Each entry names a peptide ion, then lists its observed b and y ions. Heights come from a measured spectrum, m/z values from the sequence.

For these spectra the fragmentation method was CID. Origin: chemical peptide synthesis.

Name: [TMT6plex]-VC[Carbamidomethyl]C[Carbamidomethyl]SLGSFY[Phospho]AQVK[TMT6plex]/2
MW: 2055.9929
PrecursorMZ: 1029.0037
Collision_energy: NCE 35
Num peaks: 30
329.2386 130 b1
376.2757 999 y1
475.3441 190 y2
489.2693 180 b2
576.2886 290 y7++
603.4027 170 y3
604.7993 789 y8++
649.2999 120 b3
661.3414 300 y9++
674.4398 150 y4
704.8574 80 y10++
736.3320 220 b4
784.8727 70 y11++
849.4160 460 b5
864.8881 40 y12++
906.4375 200 b6
917.4695 270 y5
993.4695 500 b7
1064.5380 160 y6
1140.5380 80 b8
1151.5699 170 y7
1208.5914 480 y8
1321.6754 130 y9
1383.5676 70 b9
1408.7075 70 y10
1454.6047 80 b10
1568.7382 40 y11
1582.6633 150 b11
1681.7317 250 b12
1728.7688 70 y12

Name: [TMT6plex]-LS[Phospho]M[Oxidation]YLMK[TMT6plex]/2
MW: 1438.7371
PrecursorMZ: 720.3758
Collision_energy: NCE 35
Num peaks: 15
343.2543 300 b1
376.2757 999 y1
392.2354 20 y4++
465.7531 20 y5++
507.3162 320 y2
510.2526 150 b2
549.2523 50 y6++
620.4003 320 y3
657.2880 400 b3
783.4636 200 y4
820.3514 110 b4
930.4990 320 y5
933.4354 160 b5
1064.4760 260 b6
1097.4973 120 y6

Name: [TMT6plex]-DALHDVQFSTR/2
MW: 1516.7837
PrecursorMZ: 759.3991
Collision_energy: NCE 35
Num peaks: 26
345.1971 190 b1
363.1987 20 y3
391.2057 70 b5++
416.2343 160 b2
426.7141 20 y7++
440.7399 60 b6++
495.2436 40 y8++
504.7692 90 b7++
510.2671 40 y4
529.3184 230 b3
578.3034 60 b8++
587.3042 20 y10++
621.8195 20 b9++
638.3256 110 y5
666.3773 100 b4
672.3433 20 b10++
737.3940 999 y6
781.4042 689 b5
852.4210 140 y7
880.4726 80 b6
989.4799 240 y8
1008.5312 50 b7
1102.5640 60 y9
1155.5996 30 b8
1173.6011 160 y10
1343.6793 30 b10

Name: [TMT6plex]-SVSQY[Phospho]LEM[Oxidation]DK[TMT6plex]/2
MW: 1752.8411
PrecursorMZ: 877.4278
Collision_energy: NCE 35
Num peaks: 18
317.2022 190 b1
376.2757 999 y1
416.2707 450 b2
491.3027 110 y2
503.3027 150 b3
631.3613 140 b4
638.3381 140 y3
719.3303 10 y9++
767.3807 180 y4
880.4647 20 y5
987.4750 120 b6
1116.5176 290 b7
1123.4944 80 y6
1251.5530 30 y7
1263.5530 70 b8
1338.5850 370 y8
1378.5800 589 b9
1437.6534 80 y9

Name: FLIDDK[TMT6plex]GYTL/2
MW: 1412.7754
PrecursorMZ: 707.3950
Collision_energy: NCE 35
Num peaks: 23
233.1496 230 y2
261.1598 140 b2
374.2438 60 b3
396.2129 30 y3
453.2344 30 y4
463.2632 50 y6++
481.2814 60 b6++
489.2708 280 b4
509.7922 40 b7++
520.7767 120 y7++
577.3187 979 y8++
591.3239 350 b8++
604.2977 80 b5
633.8608 330 y9++
641.8477 999 b9++
810.4922 150 y5
925.5192 180 y6
961.5556 310 b6
1018.5771 120 b7
1040.5461 440 y7
1153.6302 170 y8
1181.6404 360 b8
1282.6881 10 b9

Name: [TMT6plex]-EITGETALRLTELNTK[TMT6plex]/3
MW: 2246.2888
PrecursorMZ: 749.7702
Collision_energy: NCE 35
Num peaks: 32
352.7289 20 y4++
359.2128 224 b1
376.2757 265 y1
417.2502 41 y5++
472.2969 163 b2
477.3234 143 y2
524.3160 41 y7++
573.3445 204 b3
591.3663 245 y3
600.8429 143 b9++
602.3666 61 y8++
630.3660 122 b4
657.3849 245 b10++
658.9086 204 y9++
694.4271 184 y10++
704.4504 428 y4
707.9088 163 b11++
759.4086 306 b5
772.4301 367 b12++
809.4723 122 y12++
828.9721 61 b13++
833.4930 184 y5
837.9830 143 y13++
860.4563 102 b6
885.9936 122 b14++
888.5068 449 y14++
931.4934 224 b7
934.5406 265 y6
936.5174 265 b15++
945.0489 652 y15++
1044.5775 428 b8
1047.6248 999 y7

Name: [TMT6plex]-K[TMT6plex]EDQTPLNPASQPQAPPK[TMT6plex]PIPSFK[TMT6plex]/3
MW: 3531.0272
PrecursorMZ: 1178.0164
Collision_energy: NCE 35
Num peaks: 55
376.2757 40 y1
416.2525 20 b3++
523.3442 40 y2
530.8056 20 b5++
587.4281 30 b1
610.3762 10 y3
635.8740 30 b7++
637.9155 80 y7++
686.4418 50 y8++
692.8954 160 b8++
707.4290 310 y4
716.4707 40 b2
734.9683 939 y9++
741.4219 60 b9++
770.4868 100 y10++
776.9404 80 b10++
820.4564 40 b11++
820.5130 70 y5
831.4976 310 b3
883.0425 410 y12++
884.4857 300 b12++
917.5658 280 y6
947.0718 40 y13++
959.5562 50 b4
990.5878 60 y14++
997.0414 240 b14++
1032.5599 350 b15++
1060.6039 200 b5
1074.6327 180 y16++
1081.0863 50 b16++
1129.6127 120 b17++
1131.6542 120 y17++
1157.6566 50 b6
1236.7225 160 y19++
1270.7407 100 b7
1274.8236 40 y7
1287.2465 40 y20++
1308.2417 180 b18++
1351.2758 150 y21++
1356.7681 30 b19++
1371.8765 120 y8
1384.7837 320 b8
1408.7892 40 y22++
1413.3101 150 b20++
1468.9292 999 y9
1473.3104 40 y23++
1539.9663 90 y10
1552.8735 90 b10
1578.8867 80 b23++
1639.9055 50 b11
1668.0249 10 y11
1765.0776 270 y12
1767.9641 300 b12
1980.1682 30 y14
1993.0754 50 b14

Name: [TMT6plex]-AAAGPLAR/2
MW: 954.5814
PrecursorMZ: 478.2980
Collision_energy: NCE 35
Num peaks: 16
175.1190 390 y1
228.6501 20 y4++
246.1561 30 y2
257.1608 20 y5++
301.2073 290 b1
328.1979 20 y7++
359.2401 20 y3
372.2444 270 b2
443.2816 280 b3
500.3030 999 b4
513.3143 230 y5
584.3515 370 y6
597.3558 100 b5
655.3886 579 y7
710.4398 789 b6
781.4769 599 b7

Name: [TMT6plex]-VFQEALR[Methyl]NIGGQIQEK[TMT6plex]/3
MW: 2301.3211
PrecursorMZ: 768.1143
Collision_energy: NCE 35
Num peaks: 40
329.2386 130 b1
376.2757 210 y1
476.3070 80 b2
494.7849 20 y7++
505.3183 190 y2
544.3267 90 b7++
551.3269 10 y8++
601.3481 130 b8++
604.3656 90 b3
608.3484 20 y9++
633.3769 310 y3
657.8902 170 b9++
686.4009 90 b10++
693.4067 110 y10++
714.9117 110 b11++
733.4082 320 b4
746.4610 629 y4
749.9488 220 y11++
778.9410 250 b12++
785.4673 340 y12++
804.4453 260 b5
835.4830 180 b13++
849.9886 130 y13++
874.5195 40 y5
899.5123 200 b14++
914.0179 210 y14++
917.5294 190 b6
931.5410 140 y6
964.0336 350 b15++
987.5521 999 y15++
988.5625 330 y7
1087.6461 30 b7
1101.6465 90 y8
1201.6891 20 b8
1215.6895 100 y9
1314.7732 50 b9
1371.7946 10 b10
1428.8160 20 b11
1556.8746 20 b12
1669.9587 20 b13

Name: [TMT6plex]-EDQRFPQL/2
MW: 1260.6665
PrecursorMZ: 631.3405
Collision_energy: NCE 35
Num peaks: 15
330.6950 20 y5++
357.2133 70 y3
359.2128 60 b1
379.7034 80 b4++
453.2375 60 b5++
474.2397 999 b2
501.7639 140 b6++
504.2816 50 y4
565.7932 699 b7++
602.2983 110 b3
660.3828 10 y5
758.3994 70 b4
788.4413 809 y6
903.4683 40 y7
905.4678 40 b5

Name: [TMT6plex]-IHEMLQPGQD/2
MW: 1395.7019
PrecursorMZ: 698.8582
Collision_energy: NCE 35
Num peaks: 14
262.1034 30 y2
319.1248 20 y3
416.1776 549 y4
480.3132 10 b2
491.2731 60 b6++
544.2361 50 y5
568.3102 10 b8++
609.3558 30 b3
632.3395 160 b9++
657.3203 20 y6
740.3962 40 b4
853.4803 120 b5
981.5389 999 b6
1135.6132 10 b8

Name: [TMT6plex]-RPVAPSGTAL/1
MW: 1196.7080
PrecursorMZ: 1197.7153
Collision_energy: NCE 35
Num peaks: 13
386.2713 619 b1
483.3241 20 b2
545.2930 480 y6
582.3925 250 b3
616.3301 240 y7
653.4296 539 b4
715.3985 20 y8
750.4824 30 b5
812.4512 679 y9
837.5144 280 b6
894.5359 190 b7
995.5836 260 b8
1066.6206 999 b9